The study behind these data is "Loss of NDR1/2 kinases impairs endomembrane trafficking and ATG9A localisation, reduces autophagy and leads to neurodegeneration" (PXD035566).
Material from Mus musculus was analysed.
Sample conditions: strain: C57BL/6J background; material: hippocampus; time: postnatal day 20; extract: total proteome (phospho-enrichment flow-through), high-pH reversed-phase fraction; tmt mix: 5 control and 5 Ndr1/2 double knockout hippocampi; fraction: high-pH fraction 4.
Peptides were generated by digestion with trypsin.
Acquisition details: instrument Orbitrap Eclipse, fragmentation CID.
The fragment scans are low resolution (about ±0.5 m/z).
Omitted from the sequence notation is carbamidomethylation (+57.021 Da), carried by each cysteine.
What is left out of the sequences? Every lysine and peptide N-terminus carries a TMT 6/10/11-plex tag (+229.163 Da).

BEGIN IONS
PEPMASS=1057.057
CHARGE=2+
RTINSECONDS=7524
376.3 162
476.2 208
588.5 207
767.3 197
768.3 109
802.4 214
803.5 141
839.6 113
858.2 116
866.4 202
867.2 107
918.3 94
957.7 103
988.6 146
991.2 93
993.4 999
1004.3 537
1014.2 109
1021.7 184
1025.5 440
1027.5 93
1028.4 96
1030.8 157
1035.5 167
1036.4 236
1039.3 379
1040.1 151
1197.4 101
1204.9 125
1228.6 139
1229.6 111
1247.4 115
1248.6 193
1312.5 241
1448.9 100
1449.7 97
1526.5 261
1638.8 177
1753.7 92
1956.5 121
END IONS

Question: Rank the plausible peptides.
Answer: MDYQVCVADVDVLK
Certainty: 99%

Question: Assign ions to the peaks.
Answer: 376.3 y1; 476.2 b2; 588.5 y3; 767.3 b4; 768.3 b4 isotope; 866.4 b5; 867.2 b5 isotope; 988.6 y7

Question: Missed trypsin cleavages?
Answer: Missed sites: 0.